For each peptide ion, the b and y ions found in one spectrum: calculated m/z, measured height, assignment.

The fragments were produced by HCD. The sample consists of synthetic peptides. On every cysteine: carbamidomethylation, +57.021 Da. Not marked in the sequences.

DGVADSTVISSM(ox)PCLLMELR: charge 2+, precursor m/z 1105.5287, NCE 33
173.056	10	b2
175.119	67	y1
272.124	100	b3
288.203	51	y2
343.161	40	b4
417.246	26	y3
458.188	44	b5
545.220	13	b6
548.286	37	y4
646.268	17	b7
661.370	27	y5
745.336	16	b8
774.454	13	y6
858.420	13	b9

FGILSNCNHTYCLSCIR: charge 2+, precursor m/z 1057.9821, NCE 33
175.119	65	y1
205.097	38	b2
288.203	13	y2
318.181	77	b3
448.234	21	y3
535.266	54	y4
648.350	33	y5
799.337	20	y12^2
808.380	64	y6
842.853	26	y13^2
899.395	35	y14^2
971.444	82	y7
1072.491	100	y8
1209.550	84	y9
1307.584	16	b11
1323.593	39	y10
1483.624	35	y11
1597.667	23	y12
1684.699	51	y13

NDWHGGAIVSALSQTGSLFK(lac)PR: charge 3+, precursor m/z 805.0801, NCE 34
175.119	21	y1
230.077	3	b2
272.172	80	y2
310.182	1	y4^2
410.240	3	y6^2
416.156	4	b3
426.193	4	b8^2
472.288	36	y3
475.728	4	b9^2
519.244	9	b10^2
553.215	11	b4
553.304	5	y9^2
554.762	4	b11^2
610.237	4	b5
611.304	1	b12^2
619.356	57	y4
654.820	4	b13^2
667.258	5	b6
732.440	20	y5
738.295	36	b7
769.373	2	b15^2
819.472	27	y6
851.379	53	b8
876.494	100	y7
950.448	30	b9
977.541	70	y8
1037.480	14	b10
1105.600	28	y9
1108.517	31	b11
1192.632	50	y10
1221.601	16	b12
1305.716	5	y11
1308.633	7	b13
1436.692	2	b14
1463.785	2	y13

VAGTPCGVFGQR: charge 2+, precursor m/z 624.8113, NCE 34
171.113	21	b2
175.119	12	y1
228.134	13	b3
303.178	1	y2
329.182	5	b4
360.199	5	y3
412.198	2	y7^2
460.724	35	y8^2
507.267	11	y4
511.248	2	y9^2
606.336	3	y5
663.357	19	y6
823.388	20	y7
920.441	100	y8
1021.488	2	y9
1078.510	18	y10
1149.547	4	y11

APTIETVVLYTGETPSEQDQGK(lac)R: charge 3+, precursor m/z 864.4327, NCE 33
169.097	5	b2
175.119	36	y1
270.145	8	b3
383.229	4	b4
432.257	8	y3
512.271	5	b5
558.768	37	y9^2
560.315	20	y4
609.291	7	y10^2
613.319	5	b6
675.342	8	y5
712.388	7	b7
803.401	14	y6
811.456	14	b8
924.540	9	b9
932.443	11	y7
1019.475	23	y8
1116.528	100	y9
1217.576	9	y10
1346.618	4	y11
1403.640	9	y12

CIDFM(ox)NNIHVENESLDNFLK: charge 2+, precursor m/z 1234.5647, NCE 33
147.113	40	y1
260.197	37	y2
407.265	42	y3
636.335	100	y5
749.419	40	y6